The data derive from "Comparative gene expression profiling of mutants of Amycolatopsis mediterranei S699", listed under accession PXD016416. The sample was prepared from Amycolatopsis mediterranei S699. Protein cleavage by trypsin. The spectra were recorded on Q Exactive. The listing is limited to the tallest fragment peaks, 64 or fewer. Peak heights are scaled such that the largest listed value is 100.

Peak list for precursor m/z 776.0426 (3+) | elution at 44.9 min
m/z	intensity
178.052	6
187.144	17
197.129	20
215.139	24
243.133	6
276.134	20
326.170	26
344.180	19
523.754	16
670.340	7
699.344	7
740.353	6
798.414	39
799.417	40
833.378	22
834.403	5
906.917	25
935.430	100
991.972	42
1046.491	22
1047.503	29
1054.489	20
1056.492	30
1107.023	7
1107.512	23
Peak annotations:
ion	m/z
y17(2+)	935.43
y18(2+)	991.97
y19(2+)	1056.49
y19-H2O(2+)	1047.50
b3-H2O	326.17
y16(2+)	906.92
b2	215.14
y15(2+)	833.38
y9	1054.49
b2-H2O	197.13
b3	344.18
a2	187.14
y20(2+)	1107.02
internal EL	243.13
y13(2+)	740.35
y7	834.40
Ranked matches:
1. LTELGFDAGRPDGYFGPQTER, good, 90%
Molecular formula: C103H152N28O34 | Error: +1.5 ppm | Bonds covered: 9 of 20 | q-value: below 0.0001 | Organism: Amycolatopsis mediterranei | Precursor neutral mass: 2325.106 Da | Residues whose order the peaks leave open: D7-A8, G9-D12, G13-Y14, F15-R21